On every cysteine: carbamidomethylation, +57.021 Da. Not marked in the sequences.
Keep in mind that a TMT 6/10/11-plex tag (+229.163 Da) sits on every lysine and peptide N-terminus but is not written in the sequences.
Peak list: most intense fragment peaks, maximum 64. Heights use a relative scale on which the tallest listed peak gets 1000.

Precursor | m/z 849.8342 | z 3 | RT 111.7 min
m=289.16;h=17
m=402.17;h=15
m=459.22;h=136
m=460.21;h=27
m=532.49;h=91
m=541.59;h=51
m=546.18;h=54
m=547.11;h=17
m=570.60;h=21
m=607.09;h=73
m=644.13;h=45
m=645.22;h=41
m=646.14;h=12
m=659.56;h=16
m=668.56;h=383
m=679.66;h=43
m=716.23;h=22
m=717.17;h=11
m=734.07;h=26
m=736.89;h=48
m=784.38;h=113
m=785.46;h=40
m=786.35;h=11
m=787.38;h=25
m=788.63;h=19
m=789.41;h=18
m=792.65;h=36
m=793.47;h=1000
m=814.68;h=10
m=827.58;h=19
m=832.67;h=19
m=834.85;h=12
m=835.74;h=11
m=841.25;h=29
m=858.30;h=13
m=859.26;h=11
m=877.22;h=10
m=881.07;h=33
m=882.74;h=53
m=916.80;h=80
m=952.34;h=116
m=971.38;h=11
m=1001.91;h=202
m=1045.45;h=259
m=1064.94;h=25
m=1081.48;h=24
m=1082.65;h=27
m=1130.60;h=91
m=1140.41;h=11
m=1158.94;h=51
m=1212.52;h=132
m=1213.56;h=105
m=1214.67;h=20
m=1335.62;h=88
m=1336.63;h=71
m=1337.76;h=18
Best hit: ALLGSIPSLMPPGLLAAAVSGLGGR
Confidence: 99%
Modifications: only the fixed ones
Calculated mass: 2546.4821 Da
Precursor error: -0.5 ppm
Share of listed intensity explained: 53%
Bonds covered: 10 of 24
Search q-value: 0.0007
Protein's organism: Mus musculus
Measured neutral mass: 2546.481 Da
Stretches of unproven order: A1-I6, P7-L9, P11-A16, G23-R25
Fragment ions:
402.17 → y(4)
459.22 → y(5)
546.18 → y(6)
716.23 → y(8)
787.38 → y(9)
1335.62 → y(15)
668.56 → y(15) 2+
734.07 → y(16) 2+
784.38 → b(6)
1081.48 → b(9)
1212.52 → b(10)
881.07 → b(16) 2+
916.80 → b(17) 2+
952.34 → b(18) 2+
1045.45 → b(20) 2+
1130.60 → b(22) 2+
841.25 → y(10)-NH3
1001.91 → y(22)-H2O 2+ or b(19) 2+
460.21 → y(5) isotope
547.11 → y(6) isotope
717.17 → y(8) isotope
785.46 → b(6) isotope
1213.56 → b(10) isotope
1336.63 → y(15) isotope

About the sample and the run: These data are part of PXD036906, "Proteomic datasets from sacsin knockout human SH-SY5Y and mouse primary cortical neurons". The sample analysed here came from Mus musculus. Proteins were digested with trypsin. Frag. method: CID. Fragment masses are of low resolution, good to about 0.5 m/z.